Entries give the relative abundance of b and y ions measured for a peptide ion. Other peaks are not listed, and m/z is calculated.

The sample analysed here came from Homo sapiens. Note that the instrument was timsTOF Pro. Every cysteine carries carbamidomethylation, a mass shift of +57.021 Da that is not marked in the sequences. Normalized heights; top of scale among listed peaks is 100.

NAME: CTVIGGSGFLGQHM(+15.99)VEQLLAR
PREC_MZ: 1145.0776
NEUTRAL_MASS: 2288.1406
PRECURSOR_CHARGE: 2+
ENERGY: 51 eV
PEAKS
peak_mz:359.240 | abundance:96 | ann:y3
peak_mz:361.154 | abundance:63 | ann:b3
peak_mz:472.324 | abundance:40 | ann:y4
peak_mz:474.238 | abundance:100 | ann:b4
peak_mz:600.383 | abundance:32 | ann:y5
peak_mz:675.313 | abundance:49 | ann:b7
peak_mz:729.425 | abundance:14 | ann:y6
peak_mz:732.334 | abundance:59 | ann:b8
peak_mz:828.494 | abundance:31 | ann:y7
peak_mz:879.403 | abundance:68 | ann:b9
peak_mz:975.529 | abundance:47 | ann:y8
peak_mz:1112.588 | abundance:46 | ann:y9
peak_mz:1177.567 | abundance:81 | ann:b12
peak_mz:1240.647 | abundance:15 | ann:y10
peak_mz:1297.668 | abundance:31 | ann:y11

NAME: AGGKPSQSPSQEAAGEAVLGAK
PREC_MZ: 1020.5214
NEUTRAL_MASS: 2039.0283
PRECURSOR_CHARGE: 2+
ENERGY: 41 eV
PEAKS
peak_mz:314.182 | abundance:55 | ann:b4
peak_mz:388.255 | abundance:49 | ann:y4
peak_mz:411.235 | abundance:100 | ann:b5
peak_mz:498.267 | abundance:43 | ann:b6
peak_mz:558.361 | abundance:60 | ann:y6
peak_mz:626.326 | abundance:52 | ann:b7
peak_mz:713.358 | abundance:94 | ann:b8
peak_mz:744.425 | abundance:38 | ann:y8
peak_mz:815.462 | abundance:51 | ann:y9
peak_mz:897.442 | abundance:44 | ann:b10
peak_mz:1230.632 | abundance:11 | ann:y13
peak_mz:1296.618 | abundance:38 | ann:b14
peak_mz:1327.685 | abundance:50 | ann:y14

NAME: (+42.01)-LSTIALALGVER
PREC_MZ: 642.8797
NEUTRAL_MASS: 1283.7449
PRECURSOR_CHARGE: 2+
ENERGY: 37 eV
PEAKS
peak_mz:344.182 | abundance:32 | ann:b3
peak_mz:460.251 | abundance:17 | ann:y4
peak_mz:528.303 | abundance:32 | ann:b5
peak_mz:573.336 | abundance:5 | ann:y5
peak_mz:641.387 | abundance:11 | ann:b6
peak_mz:644.373 | abundance:63 | ann:y6
peak_mz:712.424 | abundance:25 | ann:b7
peak_mz:757.457 | abundance:28 | ann:y7
peak_mz:828.494 | abundance:100 | ann:y8
peak_mz:941.578 | abundance:11 | ann:y9
peak_mz:1042.625 | abundance:5 | ann:y10
peak_mz:1129.658 | abundance:11 | ann:y11

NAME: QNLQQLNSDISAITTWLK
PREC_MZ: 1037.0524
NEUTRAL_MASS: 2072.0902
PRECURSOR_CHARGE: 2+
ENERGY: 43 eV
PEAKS
peak_mz:243.109 | abundance:24 | ann:b2
peak_mz:260.197 | abundance:26 | ann:y2
peak_mz:356.193 | abundance:38 | ann:b3
peak_mz:446.276 | abundance:16 | ann:y3
peak_mz:484.251 | abundance:52 | ann:b4
peak_mz:547.324 | abundance:18 | ann:y4
peak_mz:612.310 | abundance:25 | ann:b5
peak_mz:648.372 | abundance:100 | ann:y5
peak_mz:725.394 | abundance:39 | ann:b6
peak_mz:761.456 | abundance:9 | ann:y6
peak_mz:832.493 | abundance:35 | ann:y7
peak_mz:839.437 | abundance:11 | ann:b7
peak_mz:919.525 | abundance:21 | ann:y8
peak_mz:926.469 | abundance:17 | ann:b8
peak_mz:1032.609 | abundance:22 | ann:y9
peak_mz:1041.496 | abundance:13 | ann:b9
peak_mz:1147.636 | abundance:8 | ann:y10
peak_mz:1154.580 | abundance:14 | ann:b10
peak_mz:1234.668 | abundance:15 | ann:y11
peak_mz:1312.649 | abundance:3 | ann:b12
peak_mz:1348.711 | abundance:13 | ann:y12
peak_mz:1461.795 | abundance:14 | ann:y13

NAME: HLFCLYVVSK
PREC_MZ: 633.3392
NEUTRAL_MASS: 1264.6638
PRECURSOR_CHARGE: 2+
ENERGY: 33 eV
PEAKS
peak_mz:234.145 | abundance:30 | ann:y2
peak_mz:251.150 | abundance:100 | ann:b2
peak_mz:333.213 | abundance:79 | ann:y3
peak_mz:398.219 | abundance:50 | ann:b3
peak_mz:432.282 | abundance:57 | ann:y4
peak_mz:558.249 | abundance:85 | ann:b4
peak_mz:595.345 | abundance:60 | ann:y5
peak_mz:671.333 | abundance:42 | ann:b5
peak_mz:708.429 | abundance:33 | ann:y6
peak_mz:834.397 | abundance:83 | ann:b6
peak_mz:868.460 | abundance:20 | ann:y7
peak_mz:933.465 | abundance:57 | ann:b7
peak_mz:1015.528 | abundance:48 | ann:y8
peak_mz:1032.534 | abundance:8 | ann:b8
peak_mz:1128.612 | abundance:11 | ann:y9